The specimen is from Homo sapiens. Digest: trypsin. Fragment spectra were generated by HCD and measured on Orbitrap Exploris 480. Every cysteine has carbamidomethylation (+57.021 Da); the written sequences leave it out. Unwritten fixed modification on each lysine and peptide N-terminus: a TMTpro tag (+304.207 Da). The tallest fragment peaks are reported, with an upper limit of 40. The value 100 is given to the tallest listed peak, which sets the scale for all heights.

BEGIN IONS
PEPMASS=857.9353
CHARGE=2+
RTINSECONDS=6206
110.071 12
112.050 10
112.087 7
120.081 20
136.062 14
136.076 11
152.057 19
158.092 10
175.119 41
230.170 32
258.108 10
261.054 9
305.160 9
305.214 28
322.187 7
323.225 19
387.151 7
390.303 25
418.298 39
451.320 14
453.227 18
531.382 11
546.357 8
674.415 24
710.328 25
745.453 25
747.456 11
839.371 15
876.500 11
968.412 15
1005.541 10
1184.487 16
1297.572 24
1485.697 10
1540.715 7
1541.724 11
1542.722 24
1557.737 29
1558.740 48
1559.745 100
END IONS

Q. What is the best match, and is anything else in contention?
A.
#1 ILSEEEQEMFR (confidence 0.99)

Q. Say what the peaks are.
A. 175.119 -> y1, 322.187 -> y2, 453.227 -> y3, 710.328 -> y5, 839.371 -> y6, 968.412 -> y7, 1184.487 -> y9, 1297.572 -> y10, 418.298 -> b1, 531.382 -> b2, 747.456 -> b4, 876.500 -> b5, 1005.541 -> b6, 158.092 -> y1-NH3, 305.160 -> y2-NH3, 390.303 -> a1, 387.151 -> EEQ internal, 112.087 -> imm(R-NH3), 120.081 -> imm(F), 305.214 -> intact tag

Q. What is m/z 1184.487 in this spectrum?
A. The peak at m/z 1184.487 is assigned to y9, which represents the last 9 residues (SEEEQEMFR), charge 1+.

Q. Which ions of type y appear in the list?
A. y1, y2, y3, y5, y6, y7, y9 and y10.